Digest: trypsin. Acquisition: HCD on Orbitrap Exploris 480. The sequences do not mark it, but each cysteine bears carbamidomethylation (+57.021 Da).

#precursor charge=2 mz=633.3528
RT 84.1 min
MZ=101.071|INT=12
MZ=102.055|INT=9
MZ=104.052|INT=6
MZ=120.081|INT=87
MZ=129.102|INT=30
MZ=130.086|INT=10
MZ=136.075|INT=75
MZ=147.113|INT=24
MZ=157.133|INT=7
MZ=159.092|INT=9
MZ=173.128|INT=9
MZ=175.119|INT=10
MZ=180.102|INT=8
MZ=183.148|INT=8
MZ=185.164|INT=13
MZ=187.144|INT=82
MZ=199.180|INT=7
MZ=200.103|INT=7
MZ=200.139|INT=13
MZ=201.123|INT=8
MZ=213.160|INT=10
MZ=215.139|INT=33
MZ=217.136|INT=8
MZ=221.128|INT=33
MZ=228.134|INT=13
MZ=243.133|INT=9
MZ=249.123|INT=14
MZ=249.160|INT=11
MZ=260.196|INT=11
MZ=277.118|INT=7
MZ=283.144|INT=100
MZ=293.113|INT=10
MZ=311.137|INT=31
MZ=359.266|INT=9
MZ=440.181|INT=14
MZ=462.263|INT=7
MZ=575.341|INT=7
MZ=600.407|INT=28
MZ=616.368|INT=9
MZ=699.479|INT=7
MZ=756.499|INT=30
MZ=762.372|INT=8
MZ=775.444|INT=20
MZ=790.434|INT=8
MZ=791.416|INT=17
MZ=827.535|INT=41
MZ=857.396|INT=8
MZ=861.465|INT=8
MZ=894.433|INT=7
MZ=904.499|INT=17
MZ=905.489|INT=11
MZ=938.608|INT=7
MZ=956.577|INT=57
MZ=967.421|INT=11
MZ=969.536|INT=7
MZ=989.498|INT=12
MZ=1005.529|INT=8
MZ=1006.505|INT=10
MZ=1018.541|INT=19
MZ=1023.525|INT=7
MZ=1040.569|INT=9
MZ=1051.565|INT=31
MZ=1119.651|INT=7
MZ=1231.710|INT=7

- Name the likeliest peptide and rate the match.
  TIFETVISVEK
Assignment confidence: confident
Next best: -

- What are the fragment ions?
  120.081 [Imm-F] | 187.144 [a2] | 215.139 [b2] | 1051.565 [y9] | 129.102 [y1-H2O] | 147.113 [y1] | 904.499 [y8] | 130.086 [y1-NH3] | 102.055 [Imm-E] | 575.341 [y5]
Likely also present: FYEAGVGAIVLK (2+), giving 260.196 [y2] | 311.137 [b2] | 359.266 [y3] | 440.181 [b3] | 600.407 [y6] | 699.479 [y7] | 756.499 [y8] | 827.535 [y9] | 956.577 [y10]